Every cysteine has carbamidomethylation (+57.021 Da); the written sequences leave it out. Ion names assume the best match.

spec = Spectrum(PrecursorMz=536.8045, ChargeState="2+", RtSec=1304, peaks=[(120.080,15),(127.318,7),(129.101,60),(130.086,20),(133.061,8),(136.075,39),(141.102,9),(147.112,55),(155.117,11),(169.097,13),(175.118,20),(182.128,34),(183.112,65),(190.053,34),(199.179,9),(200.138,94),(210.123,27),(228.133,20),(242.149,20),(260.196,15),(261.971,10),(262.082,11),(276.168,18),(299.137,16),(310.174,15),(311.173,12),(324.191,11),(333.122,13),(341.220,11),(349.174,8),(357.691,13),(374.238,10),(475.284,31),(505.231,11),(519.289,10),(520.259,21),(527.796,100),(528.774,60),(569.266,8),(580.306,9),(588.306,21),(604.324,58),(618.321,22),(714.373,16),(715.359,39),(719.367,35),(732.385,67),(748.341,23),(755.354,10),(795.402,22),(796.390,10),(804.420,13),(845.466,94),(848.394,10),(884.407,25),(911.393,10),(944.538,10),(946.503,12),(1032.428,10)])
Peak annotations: y1-H2O = 129.101; y1-NH3 = 130.086; y1 = 147.112; a2 = 200.138; b2-H2O = 210.123; b2 = 228.133; int(LQ) = 242.149; y2 = 260.196; b3-NH3 = 324.191; b3 = 341.220; y6-H2O^2+ = 357.691; y3 = 374.238; y4 = 475.284; precursor-H2O^2+ = 527.796; b5-H2O = 580.306; y5 = 604.324; y6-H2O = 714.373; y6-NH3 = 715.359; y6 = 732.385; b7-H2O = 795.402; b7-NH3 = 796.390; y7 = 845.466; y8 = 944.538
Best match: QVLQETNIK (99%)
Modifications: none; Chemical formula: C46H81N13O16; Monoisotopic mass: 1071.5924 Da; Mass error: +1.9 ppm; Bonds covered: 8 of 8; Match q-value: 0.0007; Protein: DNA polymerase V (CELE_K04C2.2, Q21210); Residues: 877-885; Protein's organism: Caenorhabditis elegans; Precursor neutral mass: 1071.594 Da; Stretches of unproven order: none

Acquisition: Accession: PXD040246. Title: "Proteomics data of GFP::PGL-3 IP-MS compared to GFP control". The sample derives from Caenorhabditis elegans. Experimental condition: material: embryos; treatment: heat stress (26 °C); extract: GFP-Trap immunoprecipitation. enzyme=trypsin. Instrument and fragmentation method: Orbitrap Exploris 480, HCD.